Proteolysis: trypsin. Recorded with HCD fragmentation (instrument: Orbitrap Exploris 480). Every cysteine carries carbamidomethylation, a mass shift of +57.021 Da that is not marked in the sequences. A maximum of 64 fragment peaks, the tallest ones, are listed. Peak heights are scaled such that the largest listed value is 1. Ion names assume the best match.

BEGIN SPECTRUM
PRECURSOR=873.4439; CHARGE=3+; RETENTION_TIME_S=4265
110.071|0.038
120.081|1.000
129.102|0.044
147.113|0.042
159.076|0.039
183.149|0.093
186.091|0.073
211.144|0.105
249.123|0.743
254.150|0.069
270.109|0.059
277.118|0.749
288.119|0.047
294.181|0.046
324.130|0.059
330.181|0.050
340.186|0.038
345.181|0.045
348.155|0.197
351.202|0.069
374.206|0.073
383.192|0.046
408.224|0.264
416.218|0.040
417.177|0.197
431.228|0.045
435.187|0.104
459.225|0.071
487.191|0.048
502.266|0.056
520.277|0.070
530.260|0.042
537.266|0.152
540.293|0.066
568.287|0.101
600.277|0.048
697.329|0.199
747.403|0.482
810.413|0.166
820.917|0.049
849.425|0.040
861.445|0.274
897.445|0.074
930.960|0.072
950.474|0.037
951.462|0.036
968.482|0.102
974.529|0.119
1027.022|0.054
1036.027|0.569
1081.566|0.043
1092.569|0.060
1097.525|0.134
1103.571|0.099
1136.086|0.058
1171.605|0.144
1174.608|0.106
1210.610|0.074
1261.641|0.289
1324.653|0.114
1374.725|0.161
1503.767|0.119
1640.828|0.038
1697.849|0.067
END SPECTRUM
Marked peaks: 147.113 is y1 +K; 294.181 is y2 +F; 351.202 is y3 +G; 408.224 is y4 +G; 537.266 is y5 +E; 747.403 is y7 +PL; 374.206 is y7^2+; 861.445 is y8 +N; 431.228 is y8^2+; 974.529 is y9 +I; 1103.571 is y10 +E; 1174.608 is y11 +A; 1261.641 is y12 +S; 1374.725 is y13 +I; 1503.767 is y14 +E; 1640.828 is y15 +H; 820.917 is y15^2+; 1697.849 is y16 +G; 849.425 is y16^2+; 930.960 is y17^2+ +Y; 1036.027 is y19^2+ +PL; 1092.569 is y20^2+ +L; 1136.086 is y21^2+ +S; 1171.605 is y22^2+ +A; 277.118 is b2 +FE; 348.155 is b3 +A; 435.187 is b4 +S; 129.102 is y1-H2O; 1027.022 is y19-H2O^2+; 417.177 is b4-H2O; 530.260 is b5-H2O; 249.123 is a2; 159.076 is int AS; 183.149 is int LP-CO; 211.144 is int LP; 270.109 is int EAS-H2O; 288.119 is int EAS; 324.130 is int GHE; 340.186 is int PLE; 487.191 is int YGHE; 568.287 is int PLYGH; 697.329 is int PLYGHE; 110.071 is imm H; 120.081 is imm F
Sequence: FEASLPLYGHEISAEINPLEGGFK
Reliability: 0.99
Mods: none; Molecular formula: C121H180N28O37; Theoretical neutral mass: 2617.3064 Da; Mass error: +1.3 ppm; Matched intensity: 84%; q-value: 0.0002; Observed mass: 2617.310 Da; Residues the ladder does not order: F1-E2, P6-L7, P18-L19